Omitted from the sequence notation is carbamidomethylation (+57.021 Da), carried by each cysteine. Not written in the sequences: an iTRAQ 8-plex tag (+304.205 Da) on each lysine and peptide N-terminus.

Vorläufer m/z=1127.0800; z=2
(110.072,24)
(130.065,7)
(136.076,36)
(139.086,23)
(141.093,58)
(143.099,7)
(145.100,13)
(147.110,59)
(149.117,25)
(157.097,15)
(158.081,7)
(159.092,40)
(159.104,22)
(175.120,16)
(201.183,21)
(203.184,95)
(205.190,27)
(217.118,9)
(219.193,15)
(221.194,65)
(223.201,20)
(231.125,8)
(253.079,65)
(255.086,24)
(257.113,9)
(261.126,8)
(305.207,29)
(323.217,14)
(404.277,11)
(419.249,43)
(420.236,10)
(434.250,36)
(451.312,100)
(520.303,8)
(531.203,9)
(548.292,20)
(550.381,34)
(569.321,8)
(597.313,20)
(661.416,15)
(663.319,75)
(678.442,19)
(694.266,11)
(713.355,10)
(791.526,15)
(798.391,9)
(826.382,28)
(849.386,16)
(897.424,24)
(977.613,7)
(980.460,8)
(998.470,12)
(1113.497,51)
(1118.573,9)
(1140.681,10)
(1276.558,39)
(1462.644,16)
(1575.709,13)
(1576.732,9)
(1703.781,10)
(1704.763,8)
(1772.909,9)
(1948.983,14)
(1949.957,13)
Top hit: NEDYATDYWLQVK (confidence 99%)
Mods: only the fixed ones | Chemical formula: C89[13C]14H153N23[15N]2O31 | Monoisotopic mass: 2252.1575 Da | Precursor mass error: -5.3 ppm | Bonds covered: 12 of 12 | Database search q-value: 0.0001 | Source protein: lysozyme (C7M84_005192, Q20AT0) | Peptide ends: one end was not made by the enzyme
Ions assigned: 136.08: immonium Y, 159.09: immonium W, 419.25: b1, 451.31: y1, 520.30: a2, 548.29: b2, 550.38: y2, 661.42: y3-17, 663.32: b3, 678.44: y3, 791.53: y4, 798.39: a4, 826.38: b4, 897.42: b5, 977.61: y5, 980.46: b6-18, 998.47: b6, 1113.50: b7, 1118.57: prec-17^2, 1140.68: y6, 1276.56: b8, 1462.64: b9, 1575.71: b10, 1703.78: b11

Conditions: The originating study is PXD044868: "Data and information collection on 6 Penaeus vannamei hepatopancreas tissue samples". The specimen is from Penaeus vannamei. Sample details: material: hepatopancreas; treatment: white spot syndrome virus infection; time: 12 h post infection. Proteolysis: trypsin. Instrument of acquisition: Q Exactive HF.